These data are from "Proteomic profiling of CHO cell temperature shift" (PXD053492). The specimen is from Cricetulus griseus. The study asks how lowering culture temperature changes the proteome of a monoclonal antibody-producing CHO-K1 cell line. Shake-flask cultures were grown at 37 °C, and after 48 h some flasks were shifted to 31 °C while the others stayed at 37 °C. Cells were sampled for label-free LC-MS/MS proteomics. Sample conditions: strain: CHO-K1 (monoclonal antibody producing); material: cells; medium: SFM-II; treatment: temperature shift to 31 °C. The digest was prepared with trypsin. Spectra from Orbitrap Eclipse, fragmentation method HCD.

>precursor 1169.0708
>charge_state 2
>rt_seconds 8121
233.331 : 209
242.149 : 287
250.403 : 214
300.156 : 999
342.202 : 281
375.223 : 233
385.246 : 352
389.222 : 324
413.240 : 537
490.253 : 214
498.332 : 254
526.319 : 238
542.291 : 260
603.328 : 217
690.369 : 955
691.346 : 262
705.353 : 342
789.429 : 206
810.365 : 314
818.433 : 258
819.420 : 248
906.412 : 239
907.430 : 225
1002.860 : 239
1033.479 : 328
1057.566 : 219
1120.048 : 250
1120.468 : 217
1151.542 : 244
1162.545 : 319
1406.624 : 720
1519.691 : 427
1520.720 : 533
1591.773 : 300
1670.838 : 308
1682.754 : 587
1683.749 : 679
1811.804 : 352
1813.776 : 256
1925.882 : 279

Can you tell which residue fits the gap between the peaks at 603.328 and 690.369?
A difference of 87.041 is observed; it matches serine (S), residue mass 87.032.

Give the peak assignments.
300.156 b3; 690.369 y6; 1406.624 y12; 1683.749 y14 M+1; 1682.754 y14; 413.240 b4; 1519.691 y13; 385.246 a4; 1811.804 y15; 1162.545 y10; 342.202 internal LDL; 818.433 b7; 906.412 y15++; 526.319 b5; 375.223 y3; 603.328 y5; 490.253 y4; 789.429 y7

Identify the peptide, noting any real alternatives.
#1 ALDLLEYIDEEEDVSIDDLK | 90%

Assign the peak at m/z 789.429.
That peak, m/z 789.429, is y7: the last 7 residues (VSIDDLK), charge 1+.

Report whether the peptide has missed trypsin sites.
Missed sites: 0.